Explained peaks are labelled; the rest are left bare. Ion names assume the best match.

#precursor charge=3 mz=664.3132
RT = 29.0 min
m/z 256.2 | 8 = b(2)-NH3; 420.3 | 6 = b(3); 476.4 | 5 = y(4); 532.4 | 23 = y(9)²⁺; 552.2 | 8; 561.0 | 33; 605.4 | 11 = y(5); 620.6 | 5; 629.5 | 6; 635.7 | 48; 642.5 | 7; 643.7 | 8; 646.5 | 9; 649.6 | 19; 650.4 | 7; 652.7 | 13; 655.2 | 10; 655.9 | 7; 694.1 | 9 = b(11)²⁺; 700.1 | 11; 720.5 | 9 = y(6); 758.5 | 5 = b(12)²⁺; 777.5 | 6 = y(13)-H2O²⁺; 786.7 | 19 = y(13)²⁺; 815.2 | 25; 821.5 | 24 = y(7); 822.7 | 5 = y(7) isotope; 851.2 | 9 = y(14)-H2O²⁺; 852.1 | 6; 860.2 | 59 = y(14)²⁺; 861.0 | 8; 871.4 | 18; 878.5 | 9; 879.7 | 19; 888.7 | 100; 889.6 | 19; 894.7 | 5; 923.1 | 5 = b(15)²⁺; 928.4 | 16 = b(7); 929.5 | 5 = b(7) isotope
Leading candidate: [Carbamidomethyl]-SKFTEYDNKTDESIEK
Certainty: 60%
Could also be: SK[Carbamidomethyl]FTEYDNKTDESIEK (confidence 5%)
The site of the modification is ambiguous.
Observed mass: 1989.918 Da

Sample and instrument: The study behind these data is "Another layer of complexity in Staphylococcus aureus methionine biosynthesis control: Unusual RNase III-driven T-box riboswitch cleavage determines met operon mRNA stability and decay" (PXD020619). Taxon: Staphylococcus aureus subsp. aureus str. Newman. Sample details: strain: Newman; material: cells; medium: chemically defined medium without methionine; treatment: methionine addition after methionine deprivation; dose: 10 mM methionine; time: 60 min after methionine addition; method: Orbitrap Elite, label-free. The proteins were cleaved with trypsin. Fragmentation | CID. Fragment masses are of low resolution, good to about 0.5 m/z.